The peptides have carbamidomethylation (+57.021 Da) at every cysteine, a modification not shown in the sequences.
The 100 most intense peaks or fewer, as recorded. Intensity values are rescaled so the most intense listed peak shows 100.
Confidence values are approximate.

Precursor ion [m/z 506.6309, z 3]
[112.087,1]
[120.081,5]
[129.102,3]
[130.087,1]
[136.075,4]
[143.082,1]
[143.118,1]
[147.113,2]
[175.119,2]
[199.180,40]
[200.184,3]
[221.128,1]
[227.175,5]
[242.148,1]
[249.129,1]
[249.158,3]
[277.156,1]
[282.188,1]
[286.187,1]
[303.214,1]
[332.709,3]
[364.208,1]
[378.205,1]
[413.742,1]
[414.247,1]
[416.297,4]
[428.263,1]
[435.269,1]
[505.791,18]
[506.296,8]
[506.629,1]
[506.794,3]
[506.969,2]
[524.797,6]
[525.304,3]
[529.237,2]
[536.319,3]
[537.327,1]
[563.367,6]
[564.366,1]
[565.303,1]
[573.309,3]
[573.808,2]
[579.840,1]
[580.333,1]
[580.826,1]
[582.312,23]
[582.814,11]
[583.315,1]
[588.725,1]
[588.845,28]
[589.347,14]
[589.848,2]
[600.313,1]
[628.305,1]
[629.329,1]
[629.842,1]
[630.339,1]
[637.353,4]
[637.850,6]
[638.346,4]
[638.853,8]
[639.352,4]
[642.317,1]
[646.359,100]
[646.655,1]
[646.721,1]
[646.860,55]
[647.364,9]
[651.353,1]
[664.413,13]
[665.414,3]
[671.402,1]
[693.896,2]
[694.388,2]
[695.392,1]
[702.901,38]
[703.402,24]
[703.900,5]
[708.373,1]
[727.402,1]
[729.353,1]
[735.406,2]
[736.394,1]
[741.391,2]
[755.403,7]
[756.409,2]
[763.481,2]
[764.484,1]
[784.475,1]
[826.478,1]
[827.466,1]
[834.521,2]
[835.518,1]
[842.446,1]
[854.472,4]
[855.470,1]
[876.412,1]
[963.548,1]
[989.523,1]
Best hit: LIDGREAVTFLRK
Reliability: 0.99
Precursor neutral mass: 1516.871 Da
Residues whose order the peaks leave open: G4-E6
Annotated peaks: 646.36 = y11++, 646.86 = y11++ isotope, 199.18 = a2+, 702.90 = y12++, 588.85 = y10++, 703.40 = y12++ isotope, 589.35 = y10++ isotope, 664.41 = y5+, 647.36 = y11++ 2nd isotope, 755.40 = b7+, 637.85 = y11-NH3++, 563.37 = y4+, 227.18 = b2+, 703.90 = y12++ 2nd isotope, 120.08 = immonium F, 637.35 = y11-H2O++, 638.35 = y11-NH3++ isotope, 854.47 = b8+, 416.30 = y3+, 665.41 = y5+ isotope, 200.18 = a2+ isotope, 332.71 = y5++, 129.10 = y1-H2O+, 694.39 = y12-NH3++, 763.48 = y6+, 147.11 = y1+, 756.41 = b7+ isotope, 834.52 = y7+, 589.85 = y10++ 2nd isotope, 693.90 = y12-H2O++, 282.19 = y4++, 580.33 = y10-NH3++, 564.37 = y4+ isotope, 764.48 = y6+ isotope, 506.63 = precursor+++, 130.09 = y1-NH3+, 826.48 = a8+, 303.21 = y2+, 378.21 = b7++, 855.47 = b8+ isotope, 835.52 = y7+ isotope, 579.84 = y10-H2O++, 112.09 = immonium R-NH3, 286.19 = y2-NH3+

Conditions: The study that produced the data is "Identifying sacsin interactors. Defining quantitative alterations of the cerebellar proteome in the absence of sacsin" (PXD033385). The study's record names Homo sapiens and Mus musculus. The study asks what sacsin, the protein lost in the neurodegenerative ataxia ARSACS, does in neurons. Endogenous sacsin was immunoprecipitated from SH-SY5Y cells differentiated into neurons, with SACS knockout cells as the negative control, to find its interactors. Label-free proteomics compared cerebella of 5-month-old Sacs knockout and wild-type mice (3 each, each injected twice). Digest: trypsin. Ion dissociation was performed by HCD.